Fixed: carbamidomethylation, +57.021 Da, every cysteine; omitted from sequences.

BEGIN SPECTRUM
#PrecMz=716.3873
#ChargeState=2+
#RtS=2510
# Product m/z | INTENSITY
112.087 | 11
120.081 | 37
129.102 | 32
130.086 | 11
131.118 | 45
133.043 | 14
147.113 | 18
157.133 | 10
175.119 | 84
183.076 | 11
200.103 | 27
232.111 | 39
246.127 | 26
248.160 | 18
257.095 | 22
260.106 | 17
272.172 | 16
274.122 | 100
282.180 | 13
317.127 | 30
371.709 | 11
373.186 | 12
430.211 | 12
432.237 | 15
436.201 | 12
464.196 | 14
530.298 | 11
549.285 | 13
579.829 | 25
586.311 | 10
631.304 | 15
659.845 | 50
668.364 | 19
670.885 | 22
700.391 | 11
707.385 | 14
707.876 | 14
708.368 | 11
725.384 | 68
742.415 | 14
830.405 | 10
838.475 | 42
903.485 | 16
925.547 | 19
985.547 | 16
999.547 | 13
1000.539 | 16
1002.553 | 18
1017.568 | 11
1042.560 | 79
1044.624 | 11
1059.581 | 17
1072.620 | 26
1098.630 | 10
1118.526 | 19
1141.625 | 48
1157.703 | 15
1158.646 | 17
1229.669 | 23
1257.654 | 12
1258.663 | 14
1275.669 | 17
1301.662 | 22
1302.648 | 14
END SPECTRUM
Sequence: ICVGFLGPRWAR
Probability: 0.99
Lower-ranked matches: nothing close
Chemical formula: C66H102N20O14S
Calculated monoisotopic mass: 1430.7605 Da
Intensity explained: 64%
Cleavages seen: 7 of 11
Peak identities: imm(R-NH3) 112.087; imm(F) 120.081; imm(C(cam)) 133.043; y1 175.119; internal CV-CO 232.111; a2 246.127; internal CV 260.106; b2 274.122; internal CVG 317.127; y6++ 371.709; b3 373.186; b4 430.211; y3 432.237; internal CVGF 464.196; y9++ 530.298; y10++ 579.829; y11++ 659.845; y5-NH3 668.364; precursor-H2O++ 707.385; precursor-NH3++ 707.876; y6-NH3 725.384; y6 742.415; y7-NH3 838.475; y8-NH3 985.547; b9 1000.539; y8 1002.553; y9-NH3 1042.560; y9 1059.581; y10-NH3 1141.625; y10 1158.646; b11 1257.654; b11 isotope 1258.663; y11-NH3 1301.662

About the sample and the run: Sample conditions: run type: standard. Fragmentation type: HCD. Material: synthetic peptides.